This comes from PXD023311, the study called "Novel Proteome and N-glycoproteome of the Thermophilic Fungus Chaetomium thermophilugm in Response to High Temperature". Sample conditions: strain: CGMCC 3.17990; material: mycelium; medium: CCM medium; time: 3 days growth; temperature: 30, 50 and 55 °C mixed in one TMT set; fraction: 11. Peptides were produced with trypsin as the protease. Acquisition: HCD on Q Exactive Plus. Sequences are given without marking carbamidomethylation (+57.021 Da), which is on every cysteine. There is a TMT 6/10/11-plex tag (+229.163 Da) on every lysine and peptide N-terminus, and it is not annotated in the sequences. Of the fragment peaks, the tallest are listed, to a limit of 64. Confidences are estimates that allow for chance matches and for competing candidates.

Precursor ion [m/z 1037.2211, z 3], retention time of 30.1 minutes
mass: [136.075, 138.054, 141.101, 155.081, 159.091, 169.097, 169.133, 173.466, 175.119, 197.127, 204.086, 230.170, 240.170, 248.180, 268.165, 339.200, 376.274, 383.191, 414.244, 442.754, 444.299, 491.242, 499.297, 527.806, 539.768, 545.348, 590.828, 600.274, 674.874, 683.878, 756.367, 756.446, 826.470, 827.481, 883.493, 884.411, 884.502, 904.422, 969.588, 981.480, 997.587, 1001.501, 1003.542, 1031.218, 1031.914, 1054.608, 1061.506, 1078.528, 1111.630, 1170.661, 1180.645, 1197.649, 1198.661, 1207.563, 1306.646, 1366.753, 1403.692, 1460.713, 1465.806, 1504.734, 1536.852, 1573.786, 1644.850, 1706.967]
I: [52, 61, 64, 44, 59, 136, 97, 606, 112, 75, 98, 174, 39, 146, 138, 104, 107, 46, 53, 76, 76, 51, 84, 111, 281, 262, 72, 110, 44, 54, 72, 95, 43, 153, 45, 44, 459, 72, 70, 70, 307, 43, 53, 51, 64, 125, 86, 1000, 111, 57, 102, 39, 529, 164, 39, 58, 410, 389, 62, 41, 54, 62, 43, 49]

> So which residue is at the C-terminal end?
Arginine, written R.

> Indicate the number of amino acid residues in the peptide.
29 amino acid residues.

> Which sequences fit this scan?
1. TITPNAGIGGSPAVALGPVEPPQGVYFDR - 99%

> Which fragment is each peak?
175.119	y1
600.274	y4
756.367	y6
981.480	y8
491.242	y8++
1078.528	y9
539.768	y9++
1207.563	y10
1306.646	y11
1403.692	y12
1460.713	y13
1573.786	y14
1644.850	y15
444.299	b2
545.348	b3
756.446	b5
827.481	b6
884.502	b7
997.587	b8
1054.608	b9
1111.630	b10
1198.661	b11
1366.753	b13
1465.806	b14
1536.852	b15
1706.967	b17
1061.506	y9-NH3
1180.645	b11-H2O
969.588	a8
1170.661	a11
1031.218	prec-H2O+++
141.101	internal PA-CO
155.081	internal GP
169.097	internal PA
169.133	internal PV-CO
197.127	internal PV
268.165	internal PAV
339.200	internal PAVA
383.191	internal GPVE
136.075	immonium Y
230.170	intact tag

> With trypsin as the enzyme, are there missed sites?
No.

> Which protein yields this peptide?
Alpha-ketoglutarate dehydrogenase subunit 4, mitochondrial (KGD4, P9WES8, Chaetomium thermophilum), residues 73 to 101.